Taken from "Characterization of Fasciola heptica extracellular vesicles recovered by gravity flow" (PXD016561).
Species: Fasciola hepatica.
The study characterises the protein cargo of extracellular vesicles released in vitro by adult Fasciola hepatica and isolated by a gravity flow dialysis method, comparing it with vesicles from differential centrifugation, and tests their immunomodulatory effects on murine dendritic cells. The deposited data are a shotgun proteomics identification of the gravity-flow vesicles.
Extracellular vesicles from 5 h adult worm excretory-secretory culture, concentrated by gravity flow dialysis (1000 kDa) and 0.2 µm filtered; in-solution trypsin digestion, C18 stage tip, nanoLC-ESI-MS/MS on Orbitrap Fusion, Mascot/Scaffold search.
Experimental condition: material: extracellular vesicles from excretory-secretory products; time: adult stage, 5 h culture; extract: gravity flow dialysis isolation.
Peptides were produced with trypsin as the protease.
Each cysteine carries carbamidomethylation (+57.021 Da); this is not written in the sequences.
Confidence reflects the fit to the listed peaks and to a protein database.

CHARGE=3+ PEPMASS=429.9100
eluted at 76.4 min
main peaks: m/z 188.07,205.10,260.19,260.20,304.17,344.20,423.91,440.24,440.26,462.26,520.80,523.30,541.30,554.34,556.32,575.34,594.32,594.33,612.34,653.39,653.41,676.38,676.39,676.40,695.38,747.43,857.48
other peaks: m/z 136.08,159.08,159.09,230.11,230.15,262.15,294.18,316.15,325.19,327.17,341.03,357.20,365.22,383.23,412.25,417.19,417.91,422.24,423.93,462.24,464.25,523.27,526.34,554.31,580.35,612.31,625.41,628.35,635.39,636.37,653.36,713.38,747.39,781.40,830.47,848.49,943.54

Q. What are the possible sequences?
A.
* TGAPLTATISDIK - 0.99

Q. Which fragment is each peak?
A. {"159.08": "b2", "230.11": "b3", "316.15": "int. ISD", "327.17": "b4", "383.23": "int. APLT", "422.24": "b5-H2O", "423.91": "p-H2O^3", "440.26": "b5", "462.26": "y4", "520.80": "y10-H2O^2", "523.30": "b6-H2O", "541.30": "b6", "556.32": "y11-H2O^2", "575.34": "y5", "594.33": "b7-H2O", "612.34": "b7", "676.39": "y6", "695.38": "b8-H2O", "713.38": "b8", "747.43": "y7", "830.47": "y8-H2O", "943.54": "y9-H2O"}

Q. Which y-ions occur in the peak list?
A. y4, y5, y6 and y7.

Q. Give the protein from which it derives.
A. CUB domain-containing protein (D915_003906, A0A4E0RZV1), residues 180 to 192.

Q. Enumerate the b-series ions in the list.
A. b2, b3, b4, b5, b6, b7 and b8.

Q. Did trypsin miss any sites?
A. No missed cleavages.